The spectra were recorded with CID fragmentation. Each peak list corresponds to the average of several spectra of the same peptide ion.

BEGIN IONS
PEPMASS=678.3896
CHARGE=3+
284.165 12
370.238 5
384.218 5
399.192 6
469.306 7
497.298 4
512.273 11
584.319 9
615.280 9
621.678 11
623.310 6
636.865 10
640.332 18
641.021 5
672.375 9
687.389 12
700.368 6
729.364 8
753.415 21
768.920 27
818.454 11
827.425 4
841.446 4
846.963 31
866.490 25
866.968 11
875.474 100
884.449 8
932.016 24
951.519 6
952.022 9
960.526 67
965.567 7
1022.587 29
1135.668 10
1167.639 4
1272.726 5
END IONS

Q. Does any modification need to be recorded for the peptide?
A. No, there is none to report.

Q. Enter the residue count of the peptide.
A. 19 residues long.

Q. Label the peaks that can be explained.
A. 284.165 (y2+); 399.192 (y3+); 469.306 (a6+); 497.298 (b6+); 512.273 (y4+); 584.319 (b12++); 621.678 (y17+++); 623.310 (y5-NH3+); 636.865 (y11++); 640.332 (y5+); 672.375 (p-H2O+++); 687.389 (y12++); 753.415 (y6+); 768.920 (y13++); 818.454 (y14++); 846.963 (y15++); 866.490 (y7+); 866.968 (b17-NH3++); 932.016 (y17++); 951.519 (y18-H2O++); 952.022 (y18-NH3++); 960.526 (y18++); 965.567 (y8+); 1022.587 (y9+); 1135.668 (y10+); 1167.639 (b12+); 1272.726 (y11+)

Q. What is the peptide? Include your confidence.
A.
  LGLGGVYTHLGVLLQLDHK	99%